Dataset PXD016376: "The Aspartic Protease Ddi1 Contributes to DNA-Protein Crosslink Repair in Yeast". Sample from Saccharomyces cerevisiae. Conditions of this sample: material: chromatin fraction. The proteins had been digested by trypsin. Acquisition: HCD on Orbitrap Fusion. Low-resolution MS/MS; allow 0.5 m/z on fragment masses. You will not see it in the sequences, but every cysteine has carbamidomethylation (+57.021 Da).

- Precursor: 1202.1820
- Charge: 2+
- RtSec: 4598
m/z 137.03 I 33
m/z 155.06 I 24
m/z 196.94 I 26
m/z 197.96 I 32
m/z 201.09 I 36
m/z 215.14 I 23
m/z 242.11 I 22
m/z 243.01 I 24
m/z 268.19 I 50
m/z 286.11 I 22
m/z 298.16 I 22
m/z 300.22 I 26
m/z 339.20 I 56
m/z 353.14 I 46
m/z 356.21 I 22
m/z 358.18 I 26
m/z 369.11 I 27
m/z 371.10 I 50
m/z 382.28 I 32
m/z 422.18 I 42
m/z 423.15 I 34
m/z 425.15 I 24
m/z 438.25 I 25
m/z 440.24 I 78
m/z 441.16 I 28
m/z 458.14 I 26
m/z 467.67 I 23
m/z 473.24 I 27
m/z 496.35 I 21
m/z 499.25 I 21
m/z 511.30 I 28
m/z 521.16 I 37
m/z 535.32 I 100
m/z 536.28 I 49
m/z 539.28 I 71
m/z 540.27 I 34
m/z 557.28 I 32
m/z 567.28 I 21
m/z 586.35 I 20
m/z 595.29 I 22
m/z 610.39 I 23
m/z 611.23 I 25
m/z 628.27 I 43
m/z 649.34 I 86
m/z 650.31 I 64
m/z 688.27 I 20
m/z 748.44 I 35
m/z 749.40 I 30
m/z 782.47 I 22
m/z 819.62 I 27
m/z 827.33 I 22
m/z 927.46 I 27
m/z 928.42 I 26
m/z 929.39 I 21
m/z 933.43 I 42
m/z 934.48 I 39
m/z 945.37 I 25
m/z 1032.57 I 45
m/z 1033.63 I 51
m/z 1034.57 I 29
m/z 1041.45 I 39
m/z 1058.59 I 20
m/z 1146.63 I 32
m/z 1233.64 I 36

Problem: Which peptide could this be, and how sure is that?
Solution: {"EIQSVASETLISIVNAVNPVAIK[Label:13C(6)15N(2)]": "firm, 99%"}

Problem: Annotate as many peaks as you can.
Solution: 137.03 -> y1-H2O; 155.06 -> y1; 215.14 -> a2; 243.01 -> b2; 268.19 -> y2; 339.20 -> y3; 353.14 -> b3-H2O; 371.10 -> b3; 438.25 -> y4; 440.24 -> b4-H2O; 458.14 -> b4; 535.32 -> y5; 539.28 -> b5-H2O; 540.27 -> b5-H2O iso1; 557.28 -> b5; 610.39 -> b6-H2O; 611.23 -> b6-NH3; 628.27 -> b6; 649.34 -> y6; 748.44 -> y7; 827.33 -> b8-NH3; 927.46 -> b9-H2O; 933.43 -> y9; 945.37 -> b9; 1032.57 -> y10; 1041.45 -> b10-NH3; 1058.59 -> b10